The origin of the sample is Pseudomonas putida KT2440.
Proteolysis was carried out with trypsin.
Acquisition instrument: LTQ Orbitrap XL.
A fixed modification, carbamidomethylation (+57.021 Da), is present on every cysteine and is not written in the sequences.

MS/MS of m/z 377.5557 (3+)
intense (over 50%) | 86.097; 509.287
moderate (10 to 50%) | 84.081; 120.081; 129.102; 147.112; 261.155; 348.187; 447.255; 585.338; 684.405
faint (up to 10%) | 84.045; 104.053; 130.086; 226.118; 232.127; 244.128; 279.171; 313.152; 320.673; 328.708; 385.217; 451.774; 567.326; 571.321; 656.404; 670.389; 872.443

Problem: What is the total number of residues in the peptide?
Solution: Residues: 10.

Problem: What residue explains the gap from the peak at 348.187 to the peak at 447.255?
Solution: The distance between the peaks is 99.068, which fits the residue mass of valine (V), 99.068.

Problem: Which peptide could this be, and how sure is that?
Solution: IDRLSVVSNK (confidence 99%)

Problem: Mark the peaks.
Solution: 84.081 -> imm(K-NH3), 86.097 -> imm(L/I), 129.102 -> y1-H2O, 130.086 -> y1-NH3, 147.112 -> y1, 244.128 -> y2-NH3, 261.155 -> y2, 348.187 -> y3, 385.217 -> b3, 447.255 -> y4, 451.774 -> y8++, 509.287 -> y9++, 567.326 -> b5-H2O, 585.338 -> b5, 656.404 -> a6, 684.405 -> b6

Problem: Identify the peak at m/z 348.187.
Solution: That peak, m/z 348.187, is y3: the last 3 residues (SNK), charge 1+.

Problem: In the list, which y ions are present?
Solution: y1, y2, y3, y4, y8 and y9.

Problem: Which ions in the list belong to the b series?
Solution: b3, b5 and b6.

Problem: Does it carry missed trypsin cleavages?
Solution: missed=1; after R3.